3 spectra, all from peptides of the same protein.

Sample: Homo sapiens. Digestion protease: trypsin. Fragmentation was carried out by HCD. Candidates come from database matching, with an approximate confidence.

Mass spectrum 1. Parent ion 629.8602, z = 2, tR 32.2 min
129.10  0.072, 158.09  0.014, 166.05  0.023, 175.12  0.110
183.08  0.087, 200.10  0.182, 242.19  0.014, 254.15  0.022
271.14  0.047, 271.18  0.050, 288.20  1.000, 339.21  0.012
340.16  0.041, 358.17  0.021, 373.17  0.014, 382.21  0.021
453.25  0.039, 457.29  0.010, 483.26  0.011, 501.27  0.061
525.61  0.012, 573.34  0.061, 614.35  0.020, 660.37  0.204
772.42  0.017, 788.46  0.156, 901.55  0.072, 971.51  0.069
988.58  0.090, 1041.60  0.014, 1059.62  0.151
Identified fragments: y1 175.12; y2 288.20; y5 573.34; y6 660.37; y7 788.46; y8 901.55; y9 988.58; y10 1059.62; b2 200.10; b3 271.14; b4 358.17; b10 971.51; y1-NH3 158.09; y2-NH3 271.18; y10-H2O 1041.60; b2-NH3 183.08; b4-H2O 340.16; b5-H2O 453.25; int. LK 242.19; int. SGLD 373.17
Top candidate: AQASLKSGLDLR [firm, 99%]

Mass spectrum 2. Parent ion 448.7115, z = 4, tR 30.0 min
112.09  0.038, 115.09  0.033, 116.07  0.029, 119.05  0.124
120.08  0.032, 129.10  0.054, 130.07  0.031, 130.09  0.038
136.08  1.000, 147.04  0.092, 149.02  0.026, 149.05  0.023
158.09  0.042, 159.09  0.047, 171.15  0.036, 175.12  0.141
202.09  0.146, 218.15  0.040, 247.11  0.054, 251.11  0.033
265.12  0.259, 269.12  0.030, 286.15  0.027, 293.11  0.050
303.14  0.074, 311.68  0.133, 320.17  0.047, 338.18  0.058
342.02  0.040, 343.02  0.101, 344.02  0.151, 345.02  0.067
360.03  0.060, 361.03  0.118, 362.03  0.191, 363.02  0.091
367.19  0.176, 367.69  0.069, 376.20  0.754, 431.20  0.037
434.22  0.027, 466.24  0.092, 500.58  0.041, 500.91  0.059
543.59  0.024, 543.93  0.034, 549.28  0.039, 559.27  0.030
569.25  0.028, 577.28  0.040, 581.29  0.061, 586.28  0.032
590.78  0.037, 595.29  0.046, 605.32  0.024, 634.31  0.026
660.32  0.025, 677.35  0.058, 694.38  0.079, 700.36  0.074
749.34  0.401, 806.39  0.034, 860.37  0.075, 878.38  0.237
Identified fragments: y1 175.12; y2 338.18; y3 466.24; y4++ 311.68; y5++ 376.20; y8++ 590.78; y10+++ 500.58; y11+++ 543.59; b2 293.11; y1-NH3 158.09; y2-H2O 320.17; y4-NH3 605.32; y5-H2O++ 367.19; y5-NH3++ 367.69; y9-NH3++ 660.32; a2 265.12; int. ER 286.15; int. RWQD 586.28; int. YRWQ 634.31; immonium R-NH3 112.09; immonium Y 136.08; immonium W 159.09; y10+++ 13C 500.91; y11+++ 13C 543.93
Top candidate: YEYRWQDERQYR [firm, 99%]

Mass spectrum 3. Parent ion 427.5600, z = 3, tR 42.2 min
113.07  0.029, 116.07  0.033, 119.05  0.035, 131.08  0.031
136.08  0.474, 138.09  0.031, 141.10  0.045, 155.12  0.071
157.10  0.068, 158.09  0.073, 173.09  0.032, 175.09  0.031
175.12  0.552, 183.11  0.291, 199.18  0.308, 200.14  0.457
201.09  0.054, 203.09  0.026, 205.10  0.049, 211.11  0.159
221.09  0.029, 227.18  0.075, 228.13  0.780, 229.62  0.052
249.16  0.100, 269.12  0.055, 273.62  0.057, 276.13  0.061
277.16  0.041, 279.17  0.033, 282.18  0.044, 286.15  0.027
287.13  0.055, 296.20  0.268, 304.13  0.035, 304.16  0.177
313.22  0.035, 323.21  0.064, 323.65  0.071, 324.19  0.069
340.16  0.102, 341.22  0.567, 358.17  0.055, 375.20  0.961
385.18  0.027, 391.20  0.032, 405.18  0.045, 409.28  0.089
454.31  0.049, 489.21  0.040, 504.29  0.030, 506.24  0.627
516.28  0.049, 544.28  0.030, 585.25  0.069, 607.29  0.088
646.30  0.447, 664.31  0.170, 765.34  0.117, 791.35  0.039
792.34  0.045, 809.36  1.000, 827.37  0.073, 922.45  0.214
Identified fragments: y1 175.12; y2 304.16; y3 375.20; y4 506.24; y5 607.29; y6 664.31; y7 827.37; b2 228.13; b3 341.22; b4 454.31; y1-NH3 158.09; y2-H2O 286.15; y2-NH3 287.13; y3-NH3 358.17; y4-NH3 489.21; y6-H2O 646.30; y6-H2O++ 323.65; y7-H2O 809.36; y7-H2O++ 405.18; y8-H2O 922.45; b2-NH3 211.11; b3-H2O 323.21; b3-NH3 324.19; a2 200.14; a3 313.22; int. AE-CO 173.09; int. MA-CO 175.09; int. LI-CO 199.18; int. AE 201.09; int. MA 203.09; int. YG 221.09; int. LI 227.18; int. IY-CO 249.16; int. IY 277.16; immonium Y 136.08
Top candidate: INLIYGTMAER [firm, 99%]

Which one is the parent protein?
MOB kinase activator 3C (MOB3C, Q70IA8).

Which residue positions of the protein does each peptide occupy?
AQASLKSGLDLR (34-45), INLIYGTMAER (71-81), YEYRWQDERQYR (96-107).

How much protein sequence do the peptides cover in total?
They cover 16% of the protein, 35 of its 216 residues.